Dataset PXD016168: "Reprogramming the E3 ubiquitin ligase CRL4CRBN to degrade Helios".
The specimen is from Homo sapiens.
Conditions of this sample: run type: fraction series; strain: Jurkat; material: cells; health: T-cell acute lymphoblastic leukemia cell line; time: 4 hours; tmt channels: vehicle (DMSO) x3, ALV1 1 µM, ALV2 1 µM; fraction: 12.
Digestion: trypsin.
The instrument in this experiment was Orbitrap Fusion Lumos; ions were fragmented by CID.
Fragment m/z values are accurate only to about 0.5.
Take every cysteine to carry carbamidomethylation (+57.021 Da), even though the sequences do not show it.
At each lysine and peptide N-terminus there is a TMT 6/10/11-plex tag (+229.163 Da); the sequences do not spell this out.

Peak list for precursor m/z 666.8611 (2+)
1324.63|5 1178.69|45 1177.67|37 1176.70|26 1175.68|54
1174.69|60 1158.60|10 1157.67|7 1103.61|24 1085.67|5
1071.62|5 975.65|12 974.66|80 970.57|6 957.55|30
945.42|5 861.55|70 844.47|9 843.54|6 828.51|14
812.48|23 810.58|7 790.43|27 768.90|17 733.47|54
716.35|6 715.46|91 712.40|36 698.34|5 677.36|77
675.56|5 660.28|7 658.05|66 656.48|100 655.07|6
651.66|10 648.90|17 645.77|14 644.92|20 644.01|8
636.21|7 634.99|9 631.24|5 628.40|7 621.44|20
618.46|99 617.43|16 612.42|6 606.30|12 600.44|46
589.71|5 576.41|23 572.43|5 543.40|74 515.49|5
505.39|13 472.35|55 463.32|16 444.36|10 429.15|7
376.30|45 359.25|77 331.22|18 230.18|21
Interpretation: ELALPGCTSR
Confidence in the match: 99%
Molecular formula: C53[13C]4H98N15[15N]O18S
Calculated mass: 1331.7070 Da
Explained intensity: 44%
Cleavages seen: 8 of 9
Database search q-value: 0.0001
Source protein: Uncharacterized protein C15orf39 (C15orf39, Q6ZRI6)
Ions assigned: a1 (331.22) | b1 (359.25) | a2 (444.36) | b2 (472.35) | a3 (515.49) | b3 (543.40) | a4 (628.40) | b4 (656.48) | p-H2O++ (658.05) | y6-NH3 (660.28) | y6 (677.36) | y7 (790.43) | b6 (810.58) | y8-H2O (843.54) | y8-NH3 (844.47) | y8 (861.55) | y9-NH3 (957.55) | b7 (970.57) | y9 (974.66) | y9 M+1 (975.65) | b8 (1071.62) | b9 (1158.60)